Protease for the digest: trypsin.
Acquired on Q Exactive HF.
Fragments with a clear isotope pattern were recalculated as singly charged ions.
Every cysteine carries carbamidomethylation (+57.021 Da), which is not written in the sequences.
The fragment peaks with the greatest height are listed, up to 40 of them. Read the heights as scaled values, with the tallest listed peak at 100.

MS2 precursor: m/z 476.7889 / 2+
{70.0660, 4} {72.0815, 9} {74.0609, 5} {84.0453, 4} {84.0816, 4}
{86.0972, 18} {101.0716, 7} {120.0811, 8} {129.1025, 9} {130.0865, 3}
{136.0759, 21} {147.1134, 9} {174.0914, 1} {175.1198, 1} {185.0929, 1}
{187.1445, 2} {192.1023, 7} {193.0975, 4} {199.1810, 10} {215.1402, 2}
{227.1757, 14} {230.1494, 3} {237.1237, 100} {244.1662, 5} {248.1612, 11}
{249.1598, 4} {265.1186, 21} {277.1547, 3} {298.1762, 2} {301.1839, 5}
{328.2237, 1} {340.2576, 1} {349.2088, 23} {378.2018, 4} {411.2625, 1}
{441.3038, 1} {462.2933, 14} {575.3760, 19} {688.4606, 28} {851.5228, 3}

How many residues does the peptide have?
A total of 8 residues.

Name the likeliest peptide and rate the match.
TYLLITTK
Assignment confidence: high

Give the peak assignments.
  74.0609 a1
  84.0816 Imm-K-17
  86.0972 Imm-L/I
  129.1025 y1-18
  130.0865 y1-17
  136.0759 Imm-Y
  147.1134 y1
  187.1445 internal-IT-28
  199.1810 internal-LL-28
  215.1402 internal-IT
  227.1757 internal-LL
  230.1494 y2-18
  237.1237 a2
  248.1612 y2
  249.1598 internal-YL-28
  265.1186 b2
  277.1547 internal-YL
  328.2237 internal-LIT
  340.2576 internal-LLI
  349.2088 y3
  378.2018 b3
  462.2933 y4
  575.3760 y5
  688.4606 y6
  851.5228 y7

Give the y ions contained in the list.
y1, y2, y3, y4, y5, y6 and y7.

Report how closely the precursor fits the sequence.
Compared with the calculated m/z (476.7893), the error amounts to -0.9 ppm.